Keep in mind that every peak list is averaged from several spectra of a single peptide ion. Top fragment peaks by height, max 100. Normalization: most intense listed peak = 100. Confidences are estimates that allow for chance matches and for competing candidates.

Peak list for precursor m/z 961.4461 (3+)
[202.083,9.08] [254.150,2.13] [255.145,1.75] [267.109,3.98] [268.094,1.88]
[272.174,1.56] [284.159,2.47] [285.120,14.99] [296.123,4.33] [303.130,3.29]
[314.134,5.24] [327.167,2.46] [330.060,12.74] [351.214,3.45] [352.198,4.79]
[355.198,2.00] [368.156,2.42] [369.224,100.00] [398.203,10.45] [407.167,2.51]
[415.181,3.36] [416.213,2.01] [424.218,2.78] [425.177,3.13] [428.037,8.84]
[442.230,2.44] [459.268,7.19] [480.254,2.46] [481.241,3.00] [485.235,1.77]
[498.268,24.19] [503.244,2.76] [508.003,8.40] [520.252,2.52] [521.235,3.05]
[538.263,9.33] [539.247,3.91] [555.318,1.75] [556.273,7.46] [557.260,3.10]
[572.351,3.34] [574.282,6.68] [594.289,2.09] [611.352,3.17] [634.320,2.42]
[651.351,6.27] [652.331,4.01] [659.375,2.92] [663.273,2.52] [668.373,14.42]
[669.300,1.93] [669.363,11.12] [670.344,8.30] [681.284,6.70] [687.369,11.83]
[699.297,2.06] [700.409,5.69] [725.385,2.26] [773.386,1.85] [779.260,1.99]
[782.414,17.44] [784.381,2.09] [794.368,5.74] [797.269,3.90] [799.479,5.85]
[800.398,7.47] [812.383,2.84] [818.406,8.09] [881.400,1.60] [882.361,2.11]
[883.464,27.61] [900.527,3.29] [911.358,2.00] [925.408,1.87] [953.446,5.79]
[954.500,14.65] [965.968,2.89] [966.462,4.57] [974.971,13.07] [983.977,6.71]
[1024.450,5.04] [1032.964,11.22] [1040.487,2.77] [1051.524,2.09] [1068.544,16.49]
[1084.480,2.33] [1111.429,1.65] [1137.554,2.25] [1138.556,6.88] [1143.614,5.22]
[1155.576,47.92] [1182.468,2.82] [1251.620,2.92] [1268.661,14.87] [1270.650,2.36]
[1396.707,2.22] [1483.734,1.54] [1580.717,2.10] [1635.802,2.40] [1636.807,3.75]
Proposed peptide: NSTLSALMPSETS(ph)SQISNATNGIEPPR
Confidence: 0.45
Also possible: NSTLSALMPSET(ph)SSQISNATNGIEPPR [0.35]; NSTLSALMPSETSS(ph)QISNATNGIEPPR [0.15]; NSTLSALMPS(ph)ETSSQISNATNGIEPPR [0.10]
The fragments leave the site open.
Identified fragments (top candidate): 202.083 b2, 255.145 y2-NH3, 272.174 y2, 285.120 b3-H2O, 296.123 internal-PSE-H2O, 303.130 b3, 314.134 internal-PSE, 351.214 y3-H2O, 352.198 y3-NH3, 369.224 y3, 398.203 b4-H2O, 415.181 internal-PSET, 416.213 b4, 442.230 y8++, 480.254 y4-H2O, 481.241 y4-NH3, 485.235 b5-H2O, 498.268 y4, 503.244 b5, 556.273 b6-H2O, 557.260 b6-NH3, 574.282 b6, 611.352 y5, 651.351 y6-NH3, 659.375 a7, 668.373 y6, 669.363 b7-H2O, 670.344 b7-NH3, 687.369 b7, 782.414 y7, 800.398 b8-H2O, 818.406 b8, 883.464 y8, 954.500 y9, 983.977 y19-H3PO4++, 1024.450 y19-NH3++, 1032.964 y19++, 1051.524 y10-NH3, 1068.544 y10, 1137.554 y11-H2O, 1138.556 y11-NH3, 1155.576 y11, 1251.620 y12-NH3, 1268.661 y12, 1396.707 y13

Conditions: The sample analysed here came from Escherichia coli. The peptide ions were fragmented by HCD.